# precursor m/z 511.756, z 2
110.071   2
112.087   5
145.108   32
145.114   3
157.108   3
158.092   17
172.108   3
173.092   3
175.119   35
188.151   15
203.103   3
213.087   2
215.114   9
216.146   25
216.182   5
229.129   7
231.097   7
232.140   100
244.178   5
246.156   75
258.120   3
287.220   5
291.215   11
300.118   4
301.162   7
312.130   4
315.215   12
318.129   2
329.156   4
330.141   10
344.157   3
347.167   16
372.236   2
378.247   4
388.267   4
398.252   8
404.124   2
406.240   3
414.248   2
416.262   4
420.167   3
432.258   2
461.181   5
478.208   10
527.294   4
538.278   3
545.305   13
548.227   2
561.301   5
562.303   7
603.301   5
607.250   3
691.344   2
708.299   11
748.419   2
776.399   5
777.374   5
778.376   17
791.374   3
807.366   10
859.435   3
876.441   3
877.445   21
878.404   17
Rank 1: (+144.10)-AVTEMN(+0.98)GR (0.99)
Mods: an iTRAQ 4-plex tag on the N-terminus and deamidation on N6; Chemical formula: C38[13C]3H71N12[15N]O15S; Monoisotopic mass: 1021.4984 Da; Bond coverage: 7 of 7; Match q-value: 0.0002; Measured neutral mass: 1021.497 Da; Order taken from the database: none
Fragment assignments:
110.071   2 (?)
112.087   5 (imm. R-NH3)
145.108   32 (whole tag)
145.114   3 (?)
157.108   3 (y1-H2O)
158.092   17 (y1-NH3)
172.108   3 (?)
173.092   3 (?)
175.119   35 (y1)
188.151   15 (a1)
203.103   3 (?)
213.087   2 (?)
215.114   9 (y2-NH3)
216.146   25 (b1)
216.182   5 (?)
229.129   7 (?)
231.097   7 (y4-NH3++)
232.140   100 (y2)
244.178   5 (?)
246.156   75 (?)
258.120   3 (?)
287.220   5 (a2)
291.215   11 (?)
300.118   4 (?)
301.162   7 (?)
312.130   4 (?)
315.215   12 (b2)
318.129   2 (?)
329.156   4 (y3-H2O)
330.141   10 (y3-NH3)
344.157   3 (?)
347.167   16 (y3)
372.236   2 (?)
378.247   4 (?)
388.267   4 (a3)
398.252   8 (b3-H2O)
404.124   2 (?)
406.240   3 (?)
414.248   2 (?)
416.262   4 (b3)
420.167   3 (?)
432.258   2 (?)
461.181   5 (y4-NH3)
478.208   10 (y4)
527.294   4 (b4-H2O)
538.278   3 (?)
545.305   13 (b4)
548.227   2 (?)
561.301   5 (?)
562.303   7 (?)
603.301   5 (?)
607.250   3 (y5)
691.344   2 (?)
708.299   11 (y6)
748.419   2 (?)
776.399   5 (?)
777.374   5 (?)
778.376   17 (?)
791.374   3 (b6)
807.366   10 (y7)
859.435   3 (?)
876.441   3 (?)
877.445   21 (?)
878.404   17 (?)

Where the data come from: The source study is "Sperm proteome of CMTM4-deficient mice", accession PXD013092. Sample: Mus musculus. Recorded for this sample: material: sperm; itraq mix: Cmtm4 knockout and wild type. Protease: trypsin. The experiment used Q Exactive as its mass spectrometer.